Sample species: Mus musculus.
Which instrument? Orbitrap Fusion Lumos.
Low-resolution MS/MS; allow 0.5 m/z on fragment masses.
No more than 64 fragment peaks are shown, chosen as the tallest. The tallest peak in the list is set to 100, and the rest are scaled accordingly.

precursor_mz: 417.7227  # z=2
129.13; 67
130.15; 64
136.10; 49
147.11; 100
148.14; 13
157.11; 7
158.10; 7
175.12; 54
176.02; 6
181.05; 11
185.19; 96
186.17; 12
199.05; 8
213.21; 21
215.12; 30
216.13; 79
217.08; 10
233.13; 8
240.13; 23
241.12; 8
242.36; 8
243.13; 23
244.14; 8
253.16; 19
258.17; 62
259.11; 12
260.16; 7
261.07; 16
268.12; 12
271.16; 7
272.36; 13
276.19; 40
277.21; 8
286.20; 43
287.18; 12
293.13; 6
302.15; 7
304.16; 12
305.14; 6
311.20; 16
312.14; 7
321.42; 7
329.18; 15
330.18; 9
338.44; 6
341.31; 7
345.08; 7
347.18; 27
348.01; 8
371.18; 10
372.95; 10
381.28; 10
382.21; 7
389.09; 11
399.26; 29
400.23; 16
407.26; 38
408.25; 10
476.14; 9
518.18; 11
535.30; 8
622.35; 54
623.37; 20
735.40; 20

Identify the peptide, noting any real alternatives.
VLSQMEK, 90%

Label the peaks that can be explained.
129.13: y1-H2O; 147.11: y1; 185.19: a2; 213.21: b2; 258.17: y2-H2O; 268.12: y4++; 276.19: y2; 407.26: y3; 408.25: y3 isotope; 535.30: y4; 622.35: y5; 623.37: y5 isotope; 735.40: y6

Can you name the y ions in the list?
y1, y2, y3, y4, y5 and y6.

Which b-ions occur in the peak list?
b2.

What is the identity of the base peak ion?
m/z 147.11 is y1: the last residue (K), charge 1+.